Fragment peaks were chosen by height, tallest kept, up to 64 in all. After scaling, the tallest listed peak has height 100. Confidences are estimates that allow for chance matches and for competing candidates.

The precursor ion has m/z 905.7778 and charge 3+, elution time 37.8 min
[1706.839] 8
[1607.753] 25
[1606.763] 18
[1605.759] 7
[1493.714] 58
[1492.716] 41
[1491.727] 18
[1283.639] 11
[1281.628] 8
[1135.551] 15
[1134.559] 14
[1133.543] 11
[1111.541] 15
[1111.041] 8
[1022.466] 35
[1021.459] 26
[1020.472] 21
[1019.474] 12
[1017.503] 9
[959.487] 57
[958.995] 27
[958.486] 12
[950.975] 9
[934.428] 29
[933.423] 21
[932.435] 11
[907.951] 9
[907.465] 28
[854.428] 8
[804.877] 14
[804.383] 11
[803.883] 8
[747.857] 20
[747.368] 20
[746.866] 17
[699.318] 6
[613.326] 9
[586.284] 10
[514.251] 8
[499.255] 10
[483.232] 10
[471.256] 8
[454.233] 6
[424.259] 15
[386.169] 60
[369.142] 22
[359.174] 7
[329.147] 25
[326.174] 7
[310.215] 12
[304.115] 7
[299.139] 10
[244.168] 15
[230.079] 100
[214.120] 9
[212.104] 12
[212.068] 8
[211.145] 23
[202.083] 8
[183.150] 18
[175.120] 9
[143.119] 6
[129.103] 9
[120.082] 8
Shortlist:
1. DNVGISTDPIVNPNFISPHNFMMR, probability 90%
Mods: none; Formula: C119H183N33O36S2; Calculated mass: 2714.2945 Da; Precursor error: +6.3 ppm; Intensity explained: 30%; Bonds covered: 8 of 23; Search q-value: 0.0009; Measured neutral mass: 2714.312 Da
Assigned peaks: y1 (175.120) | y7 (932.435) | y8 (1019.474) | b2 (230.079) | b3 (329.147) | b4 (386.169) | b5 (499.255) | b6 (586.284) | b2-H2O (212.068) | b4-NH3 (369.142) | a2 (202.083) | a5 (471.256) | STD internal (304.115) | PIV internal (310.215) | DPI internal (326.174) | PNF internal (359.174) | PIVN internal (424.259) | immonium F (120.082)

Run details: The sample: material: cells; genotype: wild type; treatment: electron donor: ethanol; dose: 20 mM; medium: sulfate basal medium with cobalt and vitamin B12; time: mid-exponential phase. Peptides were produced with trypsin as the protease. MS/MS on Orbitrap Exploris 480, fragmentation by HCD.